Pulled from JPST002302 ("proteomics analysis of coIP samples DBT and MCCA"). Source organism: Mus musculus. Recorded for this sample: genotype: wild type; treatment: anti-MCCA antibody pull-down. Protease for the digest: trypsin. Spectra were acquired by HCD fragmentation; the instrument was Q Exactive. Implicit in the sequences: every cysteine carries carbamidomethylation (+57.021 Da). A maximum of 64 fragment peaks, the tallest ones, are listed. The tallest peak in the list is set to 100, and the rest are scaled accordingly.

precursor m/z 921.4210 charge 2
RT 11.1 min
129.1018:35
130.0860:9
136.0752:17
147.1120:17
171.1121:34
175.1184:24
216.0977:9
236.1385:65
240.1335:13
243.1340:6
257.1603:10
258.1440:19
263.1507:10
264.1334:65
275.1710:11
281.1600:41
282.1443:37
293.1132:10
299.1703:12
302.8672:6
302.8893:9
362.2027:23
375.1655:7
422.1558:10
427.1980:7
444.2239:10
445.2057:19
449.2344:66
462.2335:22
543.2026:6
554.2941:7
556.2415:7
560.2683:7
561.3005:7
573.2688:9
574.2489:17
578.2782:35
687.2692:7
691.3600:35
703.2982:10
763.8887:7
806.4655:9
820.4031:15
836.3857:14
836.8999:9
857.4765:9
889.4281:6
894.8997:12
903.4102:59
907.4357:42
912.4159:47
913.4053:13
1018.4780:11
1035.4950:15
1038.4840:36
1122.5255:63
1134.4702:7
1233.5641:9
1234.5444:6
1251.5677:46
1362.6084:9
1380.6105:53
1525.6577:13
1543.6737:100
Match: QK[Acetyl]YEESQSELESSQK
Confidence: more likely than not, 70%
Other possibilities: [Acetyl]-QKYEESQSELESSQK - less likely, 15%; something else - less likely, 15%
Positional isomers that this scan does not fully resolve.
Precursor neutral mass: 1840.827 Da
Marked peaks under the best match: y13 1543.6737; y4 449.2344; y10 1122.5255; y12 1380.6105; parent-H2O++ 912.4159; y11 1251.5677; y8 907.4357; b2-H2O 281.1600; b2-NH3 282.1443; y1-H2O 129.1018; y5 578.2782; y6 691.3600; y3 362.2027; b3 462.2335; b3-NH3 445.2057; y2-NH3 258.1440; imm Y 136.0752; y1 147.1120; b4-NH3 574.2489; y9 1035.4950; y7 820.4031; y13-H2O 1525.6577; b2 299.1703; y2 275.1710; int. YE 293.1132; b3-H2O 444.2239; b5-NH3 703.2982; y2-H2O 257.1603; int. YEE 422.1558; y11-H2O 1233.5641; y12-H2O 1362.6084; y1-NH3 130.0860; b4-H2O 573.2688; int. SQ 216.0977; y5-H2O 560.2683; int. EL 243.1340; y8-H2O 889.4281; y11-NH3 1234.5444